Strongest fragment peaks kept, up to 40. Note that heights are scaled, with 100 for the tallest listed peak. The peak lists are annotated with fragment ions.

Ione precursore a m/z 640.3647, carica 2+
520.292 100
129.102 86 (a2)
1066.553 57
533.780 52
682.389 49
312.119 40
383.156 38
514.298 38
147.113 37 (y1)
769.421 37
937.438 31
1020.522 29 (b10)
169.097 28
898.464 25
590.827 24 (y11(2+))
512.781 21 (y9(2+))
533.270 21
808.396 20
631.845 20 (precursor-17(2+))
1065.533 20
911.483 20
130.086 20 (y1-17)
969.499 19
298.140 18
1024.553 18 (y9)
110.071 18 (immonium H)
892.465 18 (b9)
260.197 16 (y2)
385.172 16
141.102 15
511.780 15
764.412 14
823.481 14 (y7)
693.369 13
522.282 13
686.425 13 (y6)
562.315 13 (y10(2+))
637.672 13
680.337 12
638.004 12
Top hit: VGVSNHNLAQIK
Posterior probability: 90%
Mods: none
Error: +8.1 ppm
Backbone bonds with an ion: 8 of 11
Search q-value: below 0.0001
Source protein: Aldo/keto reductase (Amuc_1807, B2UN14)
Observed mass: 1278.715 Da
Order taken from the database: S4-N5, N7-A9

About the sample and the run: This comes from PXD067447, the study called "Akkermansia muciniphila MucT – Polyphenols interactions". The sample was prepared from Akkermansia muciniphila ATCC BAA-835. Sample details: strain: MucT (ATCC BAA-835); material: cells; medium: basal medium; treatment: vehicle control; time: 21 h. Enzymatic digestion was performed using trypsin. Instrument: Orbitrap Exploris 480, HCD.